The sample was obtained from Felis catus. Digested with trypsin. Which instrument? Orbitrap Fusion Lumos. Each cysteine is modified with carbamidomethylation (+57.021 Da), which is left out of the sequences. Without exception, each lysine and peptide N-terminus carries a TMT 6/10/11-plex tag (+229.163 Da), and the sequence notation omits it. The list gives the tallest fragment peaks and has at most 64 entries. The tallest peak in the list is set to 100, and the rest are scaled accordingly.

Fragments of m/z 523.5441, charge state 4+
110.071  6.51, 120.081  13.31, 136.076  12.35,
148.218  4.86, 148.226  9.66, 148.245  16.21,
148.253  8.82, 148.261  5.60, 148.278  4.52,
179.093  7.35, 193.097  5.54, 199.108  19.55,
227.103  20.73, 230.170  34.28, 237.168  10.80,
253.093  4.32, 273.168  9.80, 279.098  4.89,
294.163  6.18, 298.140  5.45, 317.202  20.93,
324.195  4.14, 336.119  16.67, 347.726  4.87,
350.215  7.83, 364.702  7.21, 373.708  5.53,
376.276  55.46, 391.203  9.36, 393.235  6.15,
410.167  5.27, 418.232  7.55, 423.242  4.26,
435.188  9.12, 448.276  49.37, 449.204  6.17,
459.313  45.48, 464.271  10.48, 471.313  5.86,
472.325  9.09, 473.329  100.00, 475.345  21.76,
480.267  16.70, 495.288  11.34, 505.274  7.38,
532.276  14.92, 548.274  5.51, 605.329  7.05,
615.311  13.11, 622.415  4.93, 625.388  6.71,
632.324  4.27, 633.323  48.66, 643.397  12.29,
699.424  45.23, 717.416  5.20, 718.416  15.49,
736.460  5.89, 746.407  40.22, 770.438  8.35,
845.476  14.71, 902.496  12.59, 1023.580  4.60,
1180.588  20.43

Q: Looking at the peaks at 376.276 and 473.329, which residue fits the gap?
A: Gap 97.053: proline (P), residue mass 97.053.

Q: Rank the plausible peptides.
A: GMNTLVGYDLVPEPK
P(correct): 0.99
Other possibilities: n/a

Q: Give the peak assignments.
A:
y2	473.329
y1	376.276
b4	633.323
y4	699.424
b5	746.407
whole tag	230.170
internal PE	227.103
b9	1180.588
internal PE-CO	199.108
internal GYD	336.119
a5	718.416
b3	532.276
b6	845.476
b4-H2O	615.311
b7	902.496
imm(Y)	136.076
y2(2+)	237.168
internal VGYD	435.188
y4(2+)	350.215
b2	418.232
a4	605.329
internal GYDL	449.204
internal YD	279.098